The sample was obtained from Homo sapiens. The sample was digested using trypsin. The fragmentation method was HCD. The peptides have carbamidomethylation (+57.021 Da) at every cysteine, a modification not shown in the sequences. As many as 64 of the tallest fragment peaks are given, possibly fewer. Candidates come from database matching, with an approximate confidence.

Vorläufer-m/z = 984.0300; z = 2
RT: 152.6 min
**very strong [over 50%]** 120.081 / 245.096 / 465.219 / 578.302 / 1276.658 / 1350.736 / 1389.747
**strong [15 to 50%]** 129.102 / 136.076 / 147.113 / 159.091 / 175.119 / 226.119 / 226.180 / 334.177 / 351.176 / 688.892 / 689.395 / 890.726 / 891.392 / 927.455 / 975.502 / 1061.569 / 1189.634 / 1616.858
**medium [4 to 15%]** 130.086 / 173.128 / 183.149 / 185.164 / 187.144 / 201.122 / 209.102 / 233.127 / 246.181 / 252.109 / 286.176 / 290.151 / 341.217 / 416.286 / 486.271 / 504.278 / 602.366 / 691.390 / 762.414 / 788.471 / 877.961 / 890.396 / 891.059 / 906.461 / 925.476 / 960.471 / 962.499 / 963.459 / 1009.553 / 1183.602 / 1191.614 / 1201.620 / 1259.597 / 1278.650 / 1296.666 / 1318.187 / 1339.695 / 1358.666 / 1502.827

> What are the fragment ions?
* 129.102 = y1-H2O
* 130.086 = y1-NH3
* 147.113 = y1
* 159.091 = W immonium
* 173.128 = int LS-CO
* 201.122 = int LS
* 209.102 = int AH
* 246.181 = y2
* 252.109 = int HN
* 341.217 = int NIL
* 351.176 = b3
* 416.286 = y4
* 465.219 = b4
* 578.302 = b5
* 602.366 = y5
* 689.395 = y6
* 691.390 = b6
* 788.471 = y7
* 975.502 = parent-NH3(2+)
* 1061.569 = y9
* 1189.634 = y11
* 1276.658 = y12
* 1278.650 = b12
* 1389.747 = y13
* 1502.827 = y14
* 1616.858 = y15

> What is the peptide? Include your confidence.
[Carbamyl]-VAHNILSGASWVSWGLVK
Match confidence: very strong, 99%
Another precursor seems to contribute: TLAFAIPMIHAVLQWQK [z=2] - b3 286.176, b5 504.278, y8 1009.553, y11 1350.736